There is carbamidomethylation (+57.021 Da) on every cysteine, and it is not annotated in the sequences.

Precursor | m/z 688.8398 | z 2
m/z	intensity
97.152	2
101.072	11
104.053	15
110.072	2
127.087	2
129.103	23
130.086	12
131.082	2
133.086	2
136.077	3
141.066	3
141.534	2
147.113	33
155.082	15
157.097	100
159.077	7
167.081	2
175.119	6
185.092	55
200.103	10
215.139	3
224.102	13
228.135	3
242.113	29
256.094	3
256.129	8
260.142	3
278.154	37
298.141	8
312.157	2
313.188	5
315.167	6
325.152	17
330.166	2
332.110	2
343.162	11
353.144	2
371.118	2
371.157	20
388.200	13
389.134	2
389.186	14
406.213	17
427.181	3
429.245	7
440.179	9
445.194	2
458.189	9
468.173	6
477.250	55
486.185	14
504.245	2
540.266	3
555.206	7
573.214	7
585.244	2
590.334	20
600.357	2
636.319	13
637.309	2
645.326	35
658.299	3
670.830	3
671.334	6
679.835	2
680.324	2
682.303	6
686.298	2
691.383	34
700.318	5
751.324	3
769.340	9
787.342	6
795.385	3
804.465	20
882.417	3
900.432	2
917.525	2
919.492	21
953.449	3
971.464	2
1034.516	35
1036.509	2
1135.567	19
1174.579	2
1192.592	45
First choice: SPGTDDLTIAQMK [firm, 99%]
Modifications: none; Elemental formula: C57H97N15O22S; Calculated monoisotopic mass: 1375.6653 Da; Error: -0.2 ppm; Intensity explained: 90%; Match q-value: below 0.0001; Taxon: Paracoccus denitrificans
Fragment assignments: immonium Q = 101.07 | immonium M = 104.05 | internal PG-CO = 127.09 | y1-H2O = 129.10 | y1-NH3 = 130.09 | internal GT-CO = 131.08 | internal GT-H2O = 141.07 | y1 = 147.11 | internal PG = 155.08 | a2 = 157.10 | internal GT = 159.08 | b2-H2O = 167.08 | b2 = 185.09 | internal AQ = 200.10 | internal LT = 215.14 | b3-H2O = 224.10 | b3 = 242.11 | internal PGT = 256.13 | y2-H2O = 260.14 | y2 = 278.15 | internal DLT-H2O = 312.16 | internal IAQ = 313.19 | a4 = 315.17 | b4-H2O = 325.15 | internal DLT = 330.17 | internal TDD = 332.11 | b4 = 343.16 | internal PGTD = 371.16 | y3-H2O = 388.20 | internal GTDD = 389.13 | y3-NH3 = 389.19 | y3 = 406.21 | b5-H2O = 440.18 | internal TDDL = 445.19 | b5 = 458.19 | y4 = 477.25 | internal PGTDD = 486.19 | b6-H2O = 555.21 | b6 = 573.21 | y5 = 590.33 | y12-H2O++ = 636.32 | y12++ = 645.33 | p-H2O++ = 679.84 | p-NH3++ = 680.32 | b7 = 686.30 | y6 = 691.38 | b8-H2O = 769.34 | b8 = 787.34 | y7 = 804.47 | b9-H2O = 882.42 | b9 = 900.43 | y8 = 919.49 | b10-H2O = 953.45 | b10 = 971.46 | y9 = 1034.52 | y10 = 1135.57 | y11-H2O = 1174.58 | y11 = 1192.59

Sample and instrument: The sample was prepared from Paracoccus denitrificans PD1222. Conditions of this sample: strain: PD1222; material: cells; time: mid-exponential phase; extract: SDS lysate, tryptic peptides (SP3). Protease: trypsin. Data acquired on Q Exactive.